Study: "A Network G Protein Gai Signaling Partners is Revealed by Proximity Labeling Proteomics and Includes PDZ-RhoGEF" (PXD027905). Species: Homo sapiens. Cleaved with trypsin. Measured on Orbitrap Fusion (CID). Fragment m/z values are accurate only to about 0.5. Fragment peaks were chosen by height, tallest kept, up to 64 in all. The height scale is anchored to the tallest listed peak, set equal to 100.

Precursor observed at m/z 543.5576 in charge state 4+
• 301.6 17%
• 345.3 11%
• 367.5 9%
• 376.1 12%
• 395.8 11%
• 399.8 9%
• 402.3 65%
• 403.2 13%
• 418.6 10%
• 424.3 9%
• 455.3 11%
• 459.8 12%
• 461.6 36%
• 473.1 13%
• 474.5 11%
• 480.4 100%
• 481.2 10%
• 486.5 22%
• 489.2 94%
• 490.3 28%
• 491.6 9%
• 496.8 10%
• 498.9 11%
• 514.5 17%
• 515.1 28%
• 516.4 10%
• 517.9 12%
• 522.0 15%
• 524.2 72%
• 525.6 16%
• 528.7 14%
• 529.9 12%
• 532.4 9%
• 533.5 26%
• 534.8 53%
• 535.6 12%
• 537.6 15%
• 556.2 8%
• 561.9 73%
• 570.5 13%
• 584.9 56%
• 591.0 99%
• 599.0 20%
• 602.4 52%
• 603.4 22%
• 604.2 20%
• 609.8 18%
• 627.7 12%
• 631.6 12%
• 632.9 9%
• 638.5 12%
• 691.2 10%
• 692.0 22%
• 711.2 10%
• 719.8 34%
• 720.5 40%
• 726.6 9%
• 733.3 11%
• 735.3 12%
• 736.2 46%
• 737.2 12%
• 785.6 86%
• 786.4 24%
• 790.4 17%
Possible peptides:
1. (+229.16)-IHQHILPQGQGMLSGIGR (0.99)
Modified residues: a TMT 6/10/11-plex tag on the N-terminus
Theoretical neutral mass: 2170.1996 Da
Precursor mass error: +0.8 ppm
Intensity explained: 57%
Bonds covered: 10 of 17
Taxon: Homo sapiens
Neutral mass: 2170.201 Da
Order taken from the database: I1-L6, I16-R18
Assigned peaks: y3 (345.3), y4 (402.3), y5 (489.2), y6 (602.4), y7 (733.3), y8 (790.4), y9++ (459.8), b6++ (486.5), b7++ (534.8), b8++ (599.0), b10+++ (461.6), b11++ (719.8), b12++ (785.6), b12+++ (524.2), b13+++ (561.9), b14+++ (591.0), b2 or b11+++ (480.4), y4 M+1 (403.2), y5 M+1 (490.3), y6 M+1 (603.4)